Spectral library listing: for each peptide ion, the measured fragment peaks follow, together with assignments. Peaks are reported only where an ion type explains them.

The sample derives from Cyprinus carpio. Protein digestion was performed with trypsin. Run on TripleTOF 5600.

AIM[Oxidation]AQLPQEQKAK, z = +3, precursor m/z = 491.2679
(828.452 100) = y7, (1287.694 23) = y11, (157.133 15) = a2, (414.734 14) = y7^2,
(731.400 12) = y6, (129.102 12) = y1-18, (332.169 12) = b3, (810.448 11) = y7-18,
(941.542 7) = y8, (346.247 5) = y3, (1052.575 5) = y9-17
How sure: 99%

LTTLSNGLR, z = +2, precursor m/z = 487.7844
(760.430 100) = y7, (546.301 58) = y5, (861.482 21) = y8, (659.381 18) = y6,
(459.268 15) = y4, (175.119 13) = y1, (187.142 10) = a2, (371.718 9) = y7-18^2,
(442.234 9) = y4-17, (197.125 8) = b2-18
How sure: 99%